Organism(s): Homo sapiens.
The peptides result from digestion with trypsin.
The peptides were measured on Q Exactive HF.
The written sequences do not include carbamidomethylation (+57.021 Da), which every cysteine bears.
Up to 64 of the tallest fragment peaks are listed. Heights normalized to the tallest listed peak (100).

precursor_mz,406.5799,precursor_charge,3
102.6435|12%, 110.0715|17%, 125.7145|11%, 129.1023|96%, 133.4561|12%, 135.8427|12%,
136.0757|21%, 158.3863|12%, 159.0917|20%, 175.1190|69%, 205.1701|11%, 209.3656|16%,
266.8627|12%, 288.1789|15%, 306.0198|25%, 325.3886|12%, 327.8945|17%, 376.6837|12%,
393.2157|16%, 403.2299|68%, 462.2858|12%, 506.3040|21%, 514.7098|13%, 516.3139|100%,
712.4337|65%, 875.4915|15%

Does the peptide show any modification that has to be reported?
No.

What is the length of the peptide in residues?
A total of 10 residues.

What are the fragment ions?
516.3139 y4, 175.1190 y1, 403.2299 y3, 712.4337 y6, 136.0757 immonium Y, 393.2157 internal-TKY, 875.4915 y7

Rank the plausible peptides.
ITKYPVLVER [secure]

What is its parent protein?
Rho guanine nucleotide exchange factor 18 (ARHGEF18, Q6ZSZ5), residues 603 to 612 (not unique: other genes encoding it, 1).

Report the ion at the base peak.
m/z: 516.3139 | Ion: y4 | Description: the last 4 residues (LVER), charge 1+